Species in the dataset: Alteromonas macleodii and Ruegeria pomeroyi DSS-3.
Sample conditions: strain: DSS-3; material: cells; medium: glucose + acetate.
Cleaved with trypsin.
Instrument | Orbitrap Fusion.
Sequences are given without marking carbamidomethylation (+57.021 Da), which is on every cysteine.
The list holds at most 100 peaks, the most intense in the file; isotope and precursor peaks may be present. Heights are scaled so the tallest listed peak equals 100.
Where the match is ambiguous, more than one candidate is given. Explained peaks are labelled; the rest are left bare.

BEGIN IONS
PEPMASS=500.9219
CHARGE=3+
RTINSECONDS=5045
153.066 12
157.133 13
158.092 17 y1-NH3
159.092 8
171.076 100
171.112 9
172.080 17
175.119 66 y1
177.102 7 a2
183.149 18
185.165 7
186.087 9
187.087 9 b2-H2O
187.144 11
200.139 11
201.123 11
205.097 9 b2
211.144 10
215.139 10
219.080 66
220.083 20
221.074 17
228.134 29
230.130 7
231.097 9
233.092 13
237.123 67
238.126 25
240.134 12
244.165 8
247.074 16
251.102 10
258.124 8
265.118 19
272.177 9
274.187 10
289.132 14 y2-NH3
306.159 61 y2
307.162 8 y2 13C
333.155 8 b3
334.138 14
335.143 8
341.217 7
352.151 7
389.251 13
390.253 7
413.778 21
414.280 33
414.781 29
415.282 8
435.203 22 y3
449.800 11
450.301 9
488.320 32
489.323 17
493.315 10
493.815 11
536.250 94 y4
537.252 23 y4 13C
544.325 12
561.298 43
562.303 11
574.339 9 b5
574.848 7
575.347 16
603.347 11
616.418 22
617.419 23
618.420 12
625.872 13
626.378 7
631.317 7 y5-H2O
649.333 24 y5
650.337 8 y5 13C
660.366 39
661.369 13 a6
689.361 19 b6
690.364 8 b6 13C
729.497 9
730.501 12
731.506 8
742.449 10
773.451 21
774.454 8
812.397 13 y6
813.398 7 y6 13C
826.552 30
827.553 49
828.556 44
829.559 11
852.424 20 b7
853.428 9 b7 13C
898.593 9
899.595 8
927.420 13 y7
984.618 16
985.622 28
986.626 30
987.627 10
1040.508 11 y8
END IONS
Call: FGQKLDYLTEMR - 99%
Modified residues: none
Molecular formula: C67H105N17O20S
Monoisotopic mass: 1499.7442 Da
Share of listed intensity explained: 27%
Protein match: Exodeoxyribonuclease III, putative (SPO3425, Q5LMY7)
Species: Ruegeria pomeroyi
Neutral mass: 1499.744 Da
Order not fixed by the main ion series: F1-G2